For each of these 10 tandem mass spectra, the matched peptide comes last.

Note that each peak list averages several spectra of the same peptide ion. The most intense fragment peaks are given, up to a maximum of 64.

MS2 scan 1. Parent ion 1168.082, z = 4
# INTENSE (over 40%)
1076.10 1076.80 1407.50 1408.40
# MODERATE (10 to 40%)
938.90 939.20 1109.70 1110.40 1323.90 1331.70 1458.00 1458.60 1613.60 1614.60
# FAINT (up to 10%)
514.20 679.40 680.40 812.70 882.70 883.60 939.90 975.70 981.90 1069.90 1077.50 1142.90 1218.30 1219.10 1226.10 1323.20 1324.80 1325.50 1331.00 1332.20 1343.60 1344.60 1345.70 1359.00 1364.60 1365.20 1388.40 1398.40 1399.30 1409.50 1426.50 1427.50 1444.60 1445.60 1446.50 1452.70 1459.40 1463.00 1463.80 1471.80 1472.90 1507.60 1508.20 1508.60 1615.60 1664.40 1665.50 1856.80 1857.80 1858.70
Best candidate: IGQPLAVSTETFVTPDAEPAPLPAEEIEAEHDASPLVDDKKDQV, probability 90%
Fragment annotation:
1407.50  y26²⁺
1076.10  y30³⁺
938.90  y26³⁺
1613.60  y30²⁺
1458.00  y41³⁺
1109.70  y31³⁺ or b22-NH3²⁺
1444.60  b14
1343.60  b13
679.40  b7
1344.60  b13 iso1
1323.20  y24²⁺
1218.30  y22²⁺
1445.60  b14 iso1
1857.80  b18 iso1
1856.80  b18
1471.80  y27²⁺
680.40  b7 iso1

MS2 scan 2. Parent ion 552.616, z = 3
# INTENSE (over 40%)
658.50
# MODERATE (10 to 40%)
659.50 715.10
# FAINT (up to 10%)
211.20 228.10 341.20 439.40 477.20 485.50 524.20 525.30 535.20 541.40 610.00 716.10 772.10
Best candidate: LNIPGNSEVFHLC(cam)R, probability 90%
Fragment annotation:
658.50  y11²⁺
715.10  y12²⁺
228.10  b2
610.00  y10²⁺
341.20  b3
439.40  y11³⁺

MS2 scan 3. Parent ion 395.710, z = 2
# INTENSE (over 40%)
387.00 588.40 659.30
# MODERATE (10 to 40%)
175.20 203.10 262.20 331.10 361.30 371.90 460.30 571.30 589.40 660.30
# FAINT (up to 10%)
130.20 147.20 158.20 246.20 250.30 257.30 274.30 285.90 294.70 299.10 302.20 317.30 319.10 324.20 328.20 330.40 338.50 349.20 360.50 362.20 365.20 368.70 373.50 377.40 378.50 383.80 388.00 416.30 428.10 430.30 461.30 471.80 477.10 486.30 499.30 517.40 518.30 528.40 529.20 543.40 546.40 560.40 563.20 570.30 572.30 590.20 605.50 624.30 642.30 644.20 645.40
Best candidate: MAQVVDK, probability 99%
Fragment annotation:
588.40  y5
659.30  y6
387.00  p-H2O²⁺
460.30  y4
203.10  b2
175.20  a2
589.40  y5 iso1
361.30  y3
660.30  y6 iso1
571.30  y5-NH3
331.10  b3
262.20  y2
529.20  b5
285.90  y5-H2O²⁺
461.30  y4 iso1
430.30  b4
570.30  y5-H2O
644.20  b6
572.30  y5-NH3 iso1
147.20  y1
362.20  y3 iso1

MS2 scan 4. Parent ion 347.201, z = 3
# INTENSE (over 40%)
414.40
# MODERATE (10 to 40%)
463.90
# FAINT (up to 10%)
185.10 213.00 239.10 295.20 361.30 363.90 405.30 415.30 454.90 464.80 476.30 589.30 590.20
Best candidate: LVTHLDVSR, probability 99%
Fragment annotation:
414.40  y7²⁺
463.90  y8²⁺
185.10  a2
213.00  b2
589.30  y5
454.90  y8-H2O²⁺
476.30  y4
590.20  y5 iso1

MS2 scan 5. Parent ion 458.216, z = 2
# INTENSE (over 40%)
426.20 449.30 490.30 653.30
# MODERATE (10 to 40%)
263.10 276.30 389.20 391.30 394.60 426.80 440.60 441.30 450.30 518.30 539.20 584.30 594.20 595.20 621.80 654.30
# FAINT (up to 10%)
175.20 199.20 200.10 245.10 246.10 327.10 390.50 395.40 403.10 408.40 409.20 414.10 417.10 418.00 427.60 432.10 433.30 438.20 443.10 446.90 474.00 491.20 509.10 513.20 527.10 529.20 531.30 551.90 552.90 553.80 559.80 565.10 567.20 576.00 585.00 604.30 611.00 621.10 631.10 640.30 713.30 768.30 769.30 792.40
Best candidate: M(ox)DYTLTR, probability 99%
Fragment annotation:
426.20  b3
449.30  p-H2O²⁺
653.30  y5
490.30  y4
389.20  y3
276.30  y2
263.10  b2
654.30  y5 iso1
491.20  y4 iso1
175.20  y1
768.30  y6
527.10  b4
509.10  b4-H2O
245.10  b2-H2O
640.30  b5
769.30  y6 iso1

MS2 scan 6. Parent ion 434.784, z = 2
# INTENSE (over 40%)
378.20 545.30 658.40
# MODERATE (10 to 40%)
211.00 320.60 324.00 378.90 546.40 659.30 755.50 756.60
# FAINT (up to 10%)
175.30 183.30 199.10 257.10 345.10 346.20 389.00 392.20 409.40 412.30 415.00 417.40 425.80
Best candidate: LPLLSAVR, probability 99%
Fragment annotation:
378.20  y7²⁺
658.40  y6
545.30  y5
324.00  b3
211.00  b2
546.40  y5 iso1
755.50  y7
320.60  y6-H2O²⁺
659.30  y6 iso1
345.10  y3
425.80  p-H2O²⁺
409.40  a4
175.30  y1
183.30  a2
257.10  y2-NH3

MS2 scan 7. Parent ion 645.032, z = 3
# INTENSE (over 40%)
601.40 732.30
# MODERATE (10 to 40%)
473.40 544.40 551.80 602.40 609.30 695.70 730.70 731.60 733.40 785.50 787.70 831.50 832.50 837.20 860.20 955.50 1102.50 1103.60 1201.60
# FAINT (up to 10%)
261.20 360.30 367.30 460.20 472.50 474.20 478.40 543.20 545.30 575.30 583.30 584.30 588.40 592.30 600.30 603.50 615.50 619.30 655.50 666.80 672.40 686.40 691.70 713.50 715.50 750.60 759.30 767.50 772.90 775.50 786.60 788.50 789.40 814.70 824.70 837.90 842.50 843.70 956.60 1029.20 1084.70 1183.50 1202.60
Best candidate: LTEGASILGLFVMGALVNK, probability 99%
Fragment annotation:
601.40  y6
732.30  y7
730.70  b15²⁺
787.70  b16²⁺
602.40  y6 iso1
551.80  b11²⁺
837.20  b17²⁺
831.50  y8
1102.50  b11
860.20  y17²⁺
695.70  b14²⁺
733.40  y7 iso1
544.40  y5
473.40  y4
1201.60  b12
832.50  y8 iso1
955.50  b10
1103.60  b11 iso1
785.50  b8
360.30  y3
1202.60  b12 iso1
666.80  b13²⁺
584.30  y6-NH3
956.60  b10 iso1
842.50  b9
261.20  y2
478.40  b10²⁺
583.30  y6-H2O
672.40  b7
715.50  y7-NH3
1084.70  b11-H2O
686.40  b14-H2O²⁺

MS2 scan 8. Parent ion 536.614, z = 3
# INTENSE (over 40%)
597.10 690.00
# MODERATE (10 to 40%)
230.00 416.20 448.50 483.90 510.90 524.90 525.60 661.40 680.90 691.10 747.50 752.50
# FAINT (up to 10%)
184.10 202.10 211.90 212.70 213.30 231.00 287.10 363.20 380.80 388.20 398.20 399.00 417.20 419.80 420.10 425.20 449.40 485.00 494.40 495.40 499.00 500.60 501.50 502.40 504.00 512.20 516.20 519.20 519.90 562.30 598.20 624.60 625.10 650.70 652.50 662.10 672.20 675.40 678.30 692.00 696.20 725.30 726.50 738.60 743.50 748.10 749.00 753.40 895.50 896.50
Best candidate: NDGEILAGIYHHLR, probability 99%
Fragment annotation:
690.00  y12²⁺
597.10  y10²⁺
483.90  y8²⁺
448.50  y7²⁺
680.90  y12-H2O²⁺
747.50  y13²⁺
230.00  b2
416.20  b4
725.30  y5
399.00  b4-NH3
419.80  y6²⁺
562.30  y4
425.20  y3
512.20  b5-NH3
895.50  y7
202.10  a2
417.20  b4 iso1
896.50  y7 iso1

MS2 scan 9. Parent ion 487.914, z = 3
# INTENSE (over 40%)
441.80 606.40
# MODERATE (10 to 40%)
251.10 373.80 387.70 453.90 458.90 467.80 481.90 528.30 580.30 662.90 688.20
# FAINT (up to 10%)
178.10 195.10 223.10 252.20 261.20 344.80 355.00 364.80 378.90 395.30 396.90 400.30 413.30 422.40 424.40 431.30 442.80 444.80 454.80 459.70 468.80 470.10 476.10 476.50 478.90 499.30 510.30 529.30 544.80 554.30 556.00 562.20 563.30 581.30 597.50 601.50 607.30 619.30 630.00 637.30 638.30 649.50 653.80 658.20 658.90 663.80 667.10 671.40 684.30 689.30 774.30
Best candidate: HLTLDGHC(cam)PGLGGK, probability 99%
Fragment annotation:
441.80  y9²⁺
606.40  y12²⁺
528.30  y6
467.80  b8²⁺
580.30  b5
662.90  y13²⁺
688.20  y7
251.10  b2
387.70  b7²⁺
458.90  b8-H2O²⁺
481.90  p-H2O³⁺
562.20  b5-H2O
529.30  y6 iso1
581.30  b5 iso1
689.30  y7 iso1
637.30  b6
223.10  a2
510.30  y6-H2O
563.30  b5-H2O iso1
774.30  b7
619.30  b6-H2O
638.30  b6 iso1

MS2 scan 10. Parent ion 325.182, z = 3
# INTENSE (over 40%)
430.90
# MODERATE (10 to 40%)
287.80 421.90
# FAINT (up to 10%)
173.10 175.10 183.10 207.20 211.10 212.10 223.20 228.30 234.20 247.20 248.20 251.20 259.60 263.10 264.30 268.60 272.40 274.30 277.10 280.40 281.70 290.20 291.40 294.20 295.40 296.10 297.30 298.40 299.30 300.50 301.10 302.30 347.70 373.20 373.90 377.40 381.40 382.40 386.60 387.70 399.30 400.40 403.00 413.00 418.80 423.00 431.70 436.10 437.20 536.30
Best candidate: LPNLHSHR, probability 98%
Fragment annotation:
430.90  y7²⁺
421.90  y7-H2O²⁺
287.80  y7³⁺
399.30  y3
382.40  y6²⁺
268.60  y4²⁺
175.10  y1
211.10  b2

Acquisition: The sample analysed here came from Escherichia coli. Fragmented using CID. Expect fragment mass errors of up to 0.5 m/z.